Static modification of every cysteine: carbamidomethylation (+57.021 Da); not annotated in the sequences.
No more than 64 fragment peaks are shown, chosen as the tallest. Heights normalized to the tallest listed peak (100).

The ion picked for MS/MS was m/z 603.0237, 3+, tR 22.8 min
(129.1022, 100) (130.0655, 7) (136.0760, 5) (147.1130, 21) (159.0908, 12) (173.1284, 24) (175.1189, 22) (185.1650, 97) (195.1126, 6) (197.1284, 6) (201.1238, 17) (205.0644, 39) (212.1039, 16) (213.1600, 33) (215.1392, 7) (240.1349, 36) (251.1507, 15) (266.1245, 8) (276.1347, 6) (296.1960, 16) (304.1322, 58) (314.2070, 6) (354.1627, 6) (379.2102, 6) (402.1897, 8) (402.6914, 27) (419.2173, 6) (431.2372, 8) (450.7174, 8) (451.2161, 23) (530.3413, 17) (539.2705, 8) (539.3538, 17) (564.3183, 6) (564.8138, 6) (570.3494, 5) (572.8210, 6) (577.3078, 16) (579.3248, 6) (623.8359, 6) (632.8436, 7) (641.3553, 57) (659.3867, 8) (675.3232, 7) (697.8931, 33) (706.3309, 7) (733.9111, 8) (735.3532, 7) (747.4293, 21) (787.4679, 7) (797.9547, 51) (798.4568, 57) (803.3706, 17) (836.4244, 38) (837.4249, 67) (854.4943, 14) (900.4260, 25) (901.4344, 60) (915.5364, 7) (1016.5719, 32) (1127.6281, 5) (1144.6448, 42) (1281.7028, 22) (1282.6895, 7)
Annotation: y(1) at 147.1130; y(4) at 530.3413; y(5) at 659.3867; y(7) at 915.5364; y(9) at 1144.6448; y(9)++ at 572.8210; y(10) at 1281.7028; y(10)++ at 641.3553; y(11)++ at 697.8931; y(12)++ at 747.4293; y(13)++ at 797.9547; y(14)++ at 854.4943; b(2) at 213.1600; b(3) at 314.2070; y(1)-H2O at 129.1022; y(9)-NH3 at 1127.6281; y(9)-NH3++ at 564.3183; y(10)-NH3++ at 632.8436; b(3)-H2O at 296.1960; a(2) at 185.1650; int. IHQ at 379.2102; y(13)++ M+1 at 798.4568
Proposed peptide: VLTVIHQTQKENLRK
Match probability: 99%
Chemical formula: C79H139N25O23
Mass error: +0.9 ppm
Matched intensity: 47%
Source protein: Large ribosomal subunit protein uL29 (DPMN_111794, A0A9D4KEH4)
Position in protein: 59-73
Species: Dreissena polymorpha
Precursor neutral mass: 1806.049 Da

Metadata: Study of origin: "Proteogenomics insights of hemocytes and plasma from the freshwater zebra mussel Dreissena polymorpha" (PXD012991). Sampled organism(s): Dreissena polymorpha. Enzyme used for proteolysis: trypsin. Instrument = Q Exactive.